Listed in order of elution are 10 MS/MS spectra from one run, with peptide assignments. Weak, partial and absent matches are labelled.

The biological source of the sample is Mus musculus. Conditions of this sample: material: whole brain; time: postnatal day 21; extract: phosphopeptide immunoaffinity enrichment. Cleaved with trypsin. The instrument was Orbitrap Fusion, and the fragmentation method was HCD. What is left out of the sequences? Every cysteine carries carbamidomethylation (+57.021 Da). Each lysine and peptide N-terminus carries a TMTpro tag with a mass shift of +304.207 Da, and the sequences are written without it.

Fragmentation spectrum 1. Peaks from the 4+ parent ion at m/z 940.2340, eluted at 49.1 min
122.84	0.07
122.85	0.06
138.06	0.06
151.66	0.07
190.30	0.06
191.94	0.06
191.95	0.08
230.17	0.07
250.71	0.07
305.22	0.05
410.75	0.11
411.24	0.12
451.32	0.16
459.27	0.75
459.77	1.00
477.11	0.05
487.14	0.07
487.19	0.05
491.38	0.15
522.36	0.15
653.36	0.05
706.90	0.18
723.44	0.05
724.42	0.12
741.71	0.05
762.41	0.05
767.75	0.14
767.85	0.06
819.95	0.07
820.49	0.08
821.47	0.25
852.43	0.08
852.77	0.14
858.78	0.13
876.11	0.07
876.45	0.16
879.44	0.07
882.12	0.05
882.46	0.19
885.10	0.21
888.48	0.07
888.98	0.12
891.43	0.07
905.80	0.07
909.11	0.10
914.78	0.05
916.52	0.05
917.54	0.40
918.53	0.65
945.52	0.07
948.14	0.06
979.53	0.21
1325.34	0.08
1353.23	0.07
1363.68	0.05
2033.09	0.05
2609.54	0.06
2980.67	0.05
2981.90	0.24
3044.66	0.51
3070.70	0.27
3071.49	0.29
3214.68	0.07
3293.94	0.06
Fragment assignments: y1 +K 451.32, y2 +A 522.36, y4 +SN 723.44, y5 +P 820.49, y5^2+ 410.75, y6 +P 917.54, y6^2+ 459.27, b8^2+ 706.90, b10^2+ +PE 819.95, b11^2+ +H 888.48, b20^3+ 914.78, b13-H3PO4^2+ 979.53, cleaved tag 305.22, b11^2+ isotope 888.98
Proposed sequence: NSSAQSTKPEHLS[Phospho]PSSENTAVPPSNAK (probable)
Error: -1.9 ppm
Matched intensity: 27%
Bonds covered: 9 of 26

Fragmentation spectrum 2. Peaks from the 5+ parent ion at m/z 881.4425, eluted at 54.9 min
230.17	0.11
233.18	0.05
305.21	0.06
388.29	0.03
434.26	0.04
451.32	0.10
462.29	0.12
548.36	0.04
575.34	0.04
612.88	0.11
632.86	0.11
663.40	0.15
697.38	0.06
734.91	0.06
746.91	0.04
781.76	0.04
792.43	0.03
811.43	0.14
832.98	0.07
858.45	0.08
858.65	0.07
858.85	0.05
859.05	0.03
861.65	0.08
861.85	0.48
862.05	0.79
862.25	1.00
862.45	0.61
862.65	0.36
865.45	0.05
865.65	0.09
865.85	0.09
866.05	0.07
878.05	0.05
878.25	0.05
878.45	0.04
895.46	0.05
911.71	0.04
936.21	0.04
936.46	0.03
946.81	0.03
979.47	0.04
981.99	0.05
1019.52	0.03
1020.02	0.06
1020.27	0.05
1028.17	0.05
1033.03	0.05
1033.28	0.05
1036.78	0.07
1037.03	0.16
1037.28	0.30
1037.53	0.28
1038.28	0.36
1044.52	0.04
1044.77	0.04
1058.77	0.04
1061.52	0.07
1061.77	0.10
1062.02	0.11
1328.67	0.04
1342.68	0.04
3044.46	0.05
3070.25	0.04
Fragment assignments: y1 +K 451.32, y3 +PD 663.40, y4^2+ +K 548.36, y5^2+ +E 612.88, y7^2+ +ED 734.91, y8^2+ +D 792.43, b1 +E 434.26, b3^2+ +GK 462.29, b5^2+ +PE 575.34, b6^2+ +D 632.86, b7^2+ +E 697.38, b8^2+ +V 746.91, b9^2+ +E 811.43, b12^2+ +PED 981.99, precursor-H3PO4^5+ 861.85, precursor-NH3^5+ 878.05, cleaved tag 305.21, precursor-H3PO4^5+ isotope 862.05, precursor-H3PO4^5+ 2nd isotope 862.25, precursor-H3PO4^5+ 3rd isotope 862.45, precursor-NH3^5+ isotope 878.25, precursor-NH3^5+ 2nd isotope 878.45
Proposed sequence: EGKPEDEVEPEDEEKS[Phospho]DEDEKPDK (secure)
Error: -3.3 ppm
Matched intensity: 54%
Bonds covered: 14 of 23

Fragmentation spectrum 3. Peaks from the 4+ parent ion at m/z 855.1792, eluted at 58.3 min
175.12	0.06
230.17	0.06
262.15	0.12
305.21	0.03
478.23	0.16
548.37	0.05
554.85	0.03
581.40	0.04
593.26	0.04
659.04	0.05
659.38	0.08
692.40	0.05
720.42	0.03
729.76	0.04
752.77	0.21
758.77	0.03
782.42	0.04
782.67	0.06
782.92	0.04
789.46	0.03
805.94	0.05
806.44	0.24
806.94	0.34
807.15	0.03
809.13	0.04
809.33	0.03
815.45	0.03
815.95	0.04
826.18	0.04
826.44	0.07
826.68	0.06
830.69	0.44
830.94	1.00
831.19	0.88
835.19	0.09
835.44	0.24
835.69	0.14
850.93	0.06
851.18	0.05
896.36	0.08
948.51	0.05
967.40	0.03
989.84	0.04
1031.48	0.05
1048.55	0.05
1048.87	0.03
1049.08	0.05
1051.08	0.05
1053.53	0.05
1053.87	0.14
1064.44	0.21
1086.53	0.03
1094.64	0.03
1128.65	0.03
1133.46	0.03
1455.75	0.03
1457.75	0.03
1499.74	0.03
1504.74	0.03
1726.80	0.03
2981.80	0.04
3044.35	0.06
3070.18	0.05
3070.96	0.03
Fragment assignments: y1 +R 175.12, y2 +S 262.15, y4 +SE 478.23, y5 +D 593.26, y7 +SE 809.33, y8 +S 896.36, y9 +A 967.40, y10 +P 1064.44, b4^2+ 554.85, b12^3+ 659.04, b14^3+ +VL 729.76, b8-NH3^2+ 789.46, b15-H3PO4^2+ 1128.65, precursor-H3PO4^4+ 830.69, precursor-NH3^4+ 850.93, cleaved tag 305.21, b12^3+ isotope 659.38, precursor-H3PO4^4+ isotope 830.94, precursor-H3PO4^4+ 2nd isotope 831.19, precursor-NH3^4+ isotope 851.18
Proposed sequence: EKLETTQRPGPEVLS[Phospho]PASSEDSESR (favoured); alternatively EKLET[Phospho]TQRPGPEVLSPASSEDSESR (outside chance); alternatively EKLETT[Phospho]QRPGPEVLSPASSEDSESR (outside chance)
The doubt is over which residue is modified.

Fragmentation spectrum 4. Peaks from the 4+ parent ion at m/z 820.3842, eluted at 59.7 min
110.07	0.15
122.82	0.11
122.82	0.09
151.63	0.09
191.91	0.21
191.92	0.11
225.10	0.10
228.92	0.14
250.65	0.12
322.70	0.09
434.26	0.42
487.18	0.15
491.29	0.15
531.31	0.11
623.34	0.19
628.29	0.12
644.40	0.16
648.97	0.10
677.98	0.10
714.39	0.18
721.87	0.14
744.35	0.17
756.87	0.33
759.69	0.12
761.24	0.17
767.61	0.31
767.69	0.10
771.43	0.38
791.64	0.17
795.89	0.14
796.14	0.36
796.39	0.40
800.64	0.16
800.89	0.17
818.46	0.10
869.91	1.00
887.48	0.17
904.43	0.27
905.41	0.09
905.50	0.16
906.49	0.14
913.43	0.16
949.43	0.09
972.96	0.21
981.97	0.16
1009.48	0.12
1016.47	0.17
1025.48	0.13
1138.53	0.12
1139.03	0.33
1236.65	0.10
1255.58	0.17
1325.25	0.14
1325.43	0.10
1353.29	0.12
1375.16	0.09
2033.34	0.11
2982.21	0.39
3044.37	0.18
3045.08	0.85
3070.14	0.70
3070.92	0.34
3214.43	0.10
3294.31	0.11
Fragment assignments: y7 744.35, y12 1255.58, y12^2+ 628.29, y14^2+ +TR 756.87, y16^2+ +PE 869.91, b1 +E 434.26, b2 +P 531.31, b3 +L 644.40, b5 +SS 818.46, b9 1236.65, y17-H3PO4^2+ 904.43, y18-H3PO4^2+ 972.96, y19-H3PO4^2+ 1016.47, y21-H3PO4^2+ 1138.53, b6-H2O 887.48, b11-H3PO4^2+ 721.87, precursor-H3PO4^4+ 795.89, imm H 110.07, precursor-H3PO4^4+ isotope 796.14, precursor-H3PO4^4+ 2nd isotope 796.39
Proposed sequence: EPLSSSPFSHS[Phospho]PETRPPTSEGPCTGPR (probable)
Error: +1.3 ppm
Matched intensity: 37%
Bonds covered: 9 of 26

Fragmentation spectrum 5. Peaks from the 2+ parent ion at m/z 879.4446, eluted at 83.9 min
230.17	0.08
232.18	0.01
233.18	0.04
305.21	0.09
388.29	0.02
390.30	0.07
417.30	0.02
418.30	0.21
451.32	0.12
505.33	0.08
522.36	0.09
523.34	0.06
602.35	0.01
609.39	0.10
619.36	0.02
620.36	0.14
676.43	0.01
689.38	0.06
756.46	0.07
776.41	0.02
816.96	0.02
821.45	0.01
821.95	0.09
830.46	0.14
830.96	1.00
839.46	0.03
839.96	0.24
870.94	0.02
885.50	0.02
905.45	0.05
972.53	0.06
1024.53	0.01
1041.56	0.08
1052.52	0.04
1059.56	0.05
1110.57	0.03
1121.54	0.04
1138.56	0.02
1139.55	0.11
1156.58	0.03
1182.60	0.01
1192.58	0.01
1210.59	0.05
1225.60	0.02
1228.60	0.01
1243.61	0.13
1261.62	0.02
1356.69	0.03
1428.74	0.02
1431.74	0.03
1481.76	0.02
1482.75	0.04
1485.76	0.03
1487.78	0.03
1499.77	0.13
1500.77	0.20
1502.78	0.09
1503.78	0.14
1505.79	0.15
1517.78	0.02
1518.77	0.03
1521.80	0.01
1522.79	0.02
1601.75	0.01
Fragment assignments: y1 +K 451.32, y2 +A 522.36, y3 +S 609.39, y4 +F 756.46, y5 +E 885.50, y6 +S 972.53, b1 +I 418.30, b2 +S 505.33, y7-H3PO4 1041.56, b3-NH3 602.35, b8-H3PO4 1138.56, a1 390.30, precursor-H3PO4^2+ 830.46, precursor-NH3^2+ 870.94, cleaved tag 305.21
Proposed sequence: ISNS[Phospho]SEFSAK (favoured); alternatively IS[Phospho]NSSEFSAK (outside chance); alternatively ISNSS[Phospho]EFSAK (outside chance)
The doubt is over which residue is modified.

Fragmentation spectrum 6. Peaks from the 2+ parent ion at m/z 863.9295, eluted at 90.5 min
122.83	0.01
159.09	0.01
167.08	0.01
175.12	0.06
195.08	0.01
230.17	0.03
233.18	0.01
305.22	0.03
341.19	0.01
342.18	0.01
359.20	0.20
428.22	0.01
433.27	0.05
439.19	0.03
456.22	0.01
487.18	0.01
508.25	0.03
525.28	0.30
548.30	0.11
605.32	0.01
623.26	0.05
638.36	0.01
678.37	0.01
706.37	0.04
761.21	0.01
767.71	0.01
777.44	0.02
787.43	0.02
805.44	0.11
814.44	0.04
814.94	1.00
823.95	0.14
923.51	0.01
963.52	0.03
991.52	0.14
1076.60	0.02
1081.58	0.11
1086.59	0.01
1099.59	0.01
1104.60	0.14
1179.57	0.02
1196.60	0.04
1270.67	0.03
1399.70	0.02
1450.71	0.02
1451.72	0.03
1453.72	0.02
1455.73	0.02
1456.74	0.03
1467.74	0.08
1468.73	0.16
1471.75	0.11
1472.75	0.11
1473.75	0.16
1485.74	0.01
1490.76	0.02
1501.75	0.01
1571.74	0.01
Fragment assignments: y1 +R 175.12, y3 +PS 359.20, y5 +PS[Phospho] 623.26, b1 +Q 433.27, b2 +D 548.30, b3 +G 605.32, b4 +T 706.37, b5 +V 805.44, b6 +W 991.52, b7 +I 1104.60, y3-H2O 341.19, y3-NH3 342.18, y4-H3PO4 428.22, y5-H3PO4 525.28, y6-H3PO4 638.36, y8-H3PO4 923.51, y10-H3PO4 1081.58, y11-H3PO4 1196.60, b5-H2O 787.43, b7-H2O 1086.59, b9-H3PO4 1270.67, a4 678.37, a5 777.44, a6 963.52, a7 1076.60, precursor-H3PO4^2+ 814.94, imm W 159.09, cleaved tag 305.22
Proposed sequence: QDGTVWIPS[Phospho]PSR (secure)
Error: +1.9 ppm
Matched intensity: 68%
Bonds covered: 9 of 11

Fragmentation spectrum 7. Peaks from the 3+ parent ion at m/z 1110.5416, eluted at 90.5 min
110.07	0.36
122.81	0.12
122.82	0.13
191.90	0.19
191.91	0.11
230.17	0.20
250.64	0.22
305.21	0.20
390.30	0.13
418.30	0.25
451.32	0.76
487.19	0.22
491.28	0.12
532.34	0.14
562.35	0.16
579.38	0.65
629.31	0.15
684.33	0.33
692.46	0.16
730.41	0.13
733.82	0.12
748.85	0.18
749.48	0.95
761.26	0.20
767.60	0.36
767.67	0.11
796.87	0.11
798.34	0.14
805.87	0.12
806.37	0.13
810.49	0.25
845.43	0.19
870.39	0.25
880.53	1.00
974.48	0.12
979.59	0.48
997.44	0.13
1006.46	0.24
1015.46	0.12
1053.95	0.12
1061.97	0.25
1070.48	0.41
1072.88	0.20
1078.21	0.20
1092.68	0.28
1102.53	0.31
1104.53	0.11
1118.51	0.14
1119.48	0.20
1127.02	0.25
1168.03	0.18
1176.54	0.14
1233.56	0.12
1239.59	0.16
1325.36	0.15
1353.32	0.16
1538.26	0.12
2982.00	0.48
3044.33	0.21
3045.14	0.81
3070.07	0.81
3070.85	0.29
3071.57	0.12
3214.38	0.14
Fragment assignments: y1 +K 451.32, y2 +Q 579.38, y3 +I 692.46, y4 +G 749.48, y5 +M 880.53, y6 +V 979.59, y7 +L 1092.68, b1 +L 418.30, b2 +N 532.34, b16^2+ 1119.48, y2-NH3 562.35, b4-H3PO4 730.41, b5-H3PO4 845.43, b6-H3PO4 974.48, b7-H3PO4 1102.53, b8-H3PO4 1239.59, b9-H3PO4^2+ 684.33, b10-H3PO4^2+ 748.85, b11-H3PO4^2+ 805.87, b12-H3PO4^2+ 870.39, b15-H3PO4^2+ 1006.46, b16-H3PO4^2+ 1070.48, b17-H3PO4^2+ 1127.02, a1 390.30, precursor-H2O^3+ 1104.53, imm H 110.07, cleaved tag 305.21
Proposed sequence: LNES[Phospho]DEQHQENEGTNQLVMGIQK (secure)
Error: +4.1 ppm
Matched intensity: 52%
Bonds covered: 9 of 22

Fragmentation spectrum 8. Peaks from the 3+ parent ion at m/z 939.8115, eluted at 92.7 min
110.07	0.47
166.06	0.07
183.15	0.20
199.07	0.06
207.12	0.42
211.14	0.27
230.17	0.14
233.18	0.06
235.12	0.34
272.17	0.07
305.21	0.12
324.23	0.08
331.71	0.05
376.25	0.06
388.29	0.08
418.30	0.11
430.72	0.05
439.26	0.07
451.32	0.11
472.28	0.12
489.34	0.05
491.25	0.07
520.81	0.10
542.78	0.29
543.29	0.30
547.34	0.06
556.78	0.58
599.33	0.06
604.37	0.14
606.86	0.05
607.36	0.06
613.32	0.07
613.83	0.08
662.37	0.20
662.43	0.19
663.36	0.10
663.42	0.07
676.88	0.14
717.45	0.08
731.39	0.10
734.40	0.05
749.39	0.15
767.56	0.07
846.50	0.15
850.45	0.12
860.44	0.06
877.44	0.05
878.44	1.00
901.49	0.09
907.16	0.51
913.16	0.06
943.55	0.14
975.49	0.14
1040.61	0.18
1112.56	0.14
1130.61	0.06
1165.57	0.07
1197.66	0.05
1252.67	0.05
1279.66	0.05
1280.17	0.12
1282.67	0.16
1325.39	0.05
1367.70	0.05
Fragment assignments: y2 +PR 272.17, y7^2+ 606.86, b1 +A 376.25, b2 +L 489.34, b3 +D 604.37, b4 +I 717.45, b9 1252.67, b10 +D 1367.70, y9-H3PO4^2+ 676.88, y10-H3PO4^2+ 734.40, precursor-H3PO4^3+ 907.16, imm H 110.07, cleaved tag 305.21, y7^2+ isotope 607.36
Proposed sequence: ALDIYSAVDDAS[Phospho]HEKELPR (probable)
Error: -4.1 ppm
Matched intensity: 20%
Bonds covered: 8 of 18

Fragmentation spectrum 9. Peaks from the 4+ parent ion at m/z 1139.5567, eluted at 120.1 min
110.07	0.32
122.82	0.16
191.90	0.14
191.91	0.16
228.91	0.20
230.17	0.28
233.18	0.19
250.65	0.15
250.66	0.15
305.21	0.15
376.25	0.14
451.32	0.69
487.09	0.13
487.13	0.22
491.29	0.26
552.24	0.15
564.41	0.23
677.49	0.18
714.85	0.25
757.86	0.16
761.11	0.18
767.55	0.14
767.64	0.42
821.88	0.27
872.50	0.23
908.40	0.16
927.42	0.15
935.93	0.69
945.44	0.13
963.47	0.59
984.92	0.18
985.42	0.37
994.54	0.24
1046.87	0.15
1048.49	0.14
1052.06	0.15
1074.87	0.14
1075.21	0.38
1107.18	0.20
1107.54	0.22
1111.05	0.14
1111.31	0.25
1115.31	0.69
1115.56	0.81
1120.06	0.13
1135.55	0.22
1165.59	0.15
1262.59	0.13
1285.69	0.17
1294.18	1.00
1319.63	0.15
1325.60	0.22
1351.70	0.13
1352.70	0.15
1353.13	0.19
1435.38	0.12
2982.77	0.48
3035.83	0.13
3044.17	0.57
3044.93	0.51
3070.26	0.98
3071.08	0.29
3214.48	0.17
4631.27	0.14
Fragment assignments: y1 +K 451.32, y2 +L 564.41, y3 +L 677.49, y9^2+ 872.50, y17^2+ 1294.18, y18^2+ +D 1351.70, y22^3+ 1046.87, y26^3+ 1165.59, b1 +A 376.25, b16^2+ 927.42, b17^2+ +D 984.92, y17-NH3^2+ 1285.69, b8-H3PO4 963.47, b11-H3PO4 1262.59, b12-H3PO4 1319.63, b15-H3PO4^2+ 821.88, b17-H3PO4^2+ 935.93, b20-H3PO4^2+ 1048.49, imm H 110.07, cleaved tag 305.21, b17^2+ isotope 985.42
Proposed sequence: ASGT[Phospho]ESGSPMAGHGELDPGAFLDQDSECKEELLK (outside chance); alternatively ASGTESGS[Phospho]PMAGHGELDPGAFLDQDSECKEELLK (outside chance); alternatively AS[Phospho]GTESGSPMAGHGELDPGAFLDQDSECKEELLK (outside chance); alternatively ASGTES[Phospho]GSPMAGHGELDPGAFLDQDSECKEELLK (outside chance)
The doubt is over which residue is modified.

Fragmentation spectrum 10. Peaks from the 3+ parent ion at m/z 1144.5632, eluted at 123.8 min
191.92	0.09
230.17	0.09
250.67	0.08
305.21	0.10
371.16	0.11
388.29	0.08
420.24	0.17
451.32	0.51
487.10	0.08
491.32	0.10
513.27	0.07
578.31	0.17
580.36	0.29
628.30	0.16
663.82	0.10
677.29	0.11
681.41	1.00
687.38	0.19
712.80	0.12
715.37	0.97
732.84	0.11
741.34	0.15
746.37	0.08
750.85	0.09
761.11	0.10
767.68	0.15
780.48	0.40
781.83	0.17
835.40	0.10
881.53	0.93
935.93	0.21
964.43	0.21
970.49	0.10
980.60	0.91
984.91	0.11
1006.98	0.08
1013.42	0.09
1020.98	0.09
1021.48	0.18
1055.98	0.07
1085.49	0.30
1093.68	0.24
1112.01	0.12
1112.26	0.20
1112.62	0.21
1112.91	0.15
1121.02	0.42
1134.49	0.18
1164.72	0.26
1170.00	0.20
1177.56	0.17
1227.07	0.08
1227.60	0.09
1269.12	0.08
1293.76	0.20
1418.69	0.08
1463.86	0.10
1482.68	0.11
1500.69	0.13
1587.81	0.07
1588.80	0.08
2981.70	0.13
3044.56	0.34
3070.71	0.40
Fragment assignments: y1 +K 451.32, y2 +E 580.36, y3 +T 681.41, y4 +V 780.48, y5 +T 881.53, y6 +V 980.60, y7 +I 1093.68, y8 +A 1164.72, y9 +E 1293.76, y11 +GL 1463.86, b1 +D 420.24, b3 +SA 578.31, b4 +H 715.37, b7 +PSA 970.49, b10^2+ +S[Phospho]SE 677.29, b11^2+ +A 712.80, b17^2+ 984.91, b18^2+ +G 1013.42, b20^2+ +LE 1134.49, b21^2+ +A 1170.00, y25-H2O^2+ 1418.69, b10-H3PO4^2+ 628.30, b11-H3PO4^2+ 663.82, b13-H3PO4 1500.69, b13-H3PO4^2+ 750.85, b17-H3PO4^2+ 935.93, b18-H3PO4^2+ 964.43, b19-H3PO4^2+ 1020.98, b20-H3PO4^2+ 1085.49, b21-H3PO4^2+ 1121.02, b22-H3PO4^2+ 1177.56, a4 687.38, int. PASD 371.16, cleaved tag 305.21, b19-H3PO4^2+ isotope 1021.48
Proposed sequence: DSAHPSAS[Phospho]SEASSPASDGLEAIVTVTEK (uncertain); alternatively DSAHPSASS[Phospho]EASSPASDGLEAIVTVTEK (uncertain)
The doubt is over which residue is modified.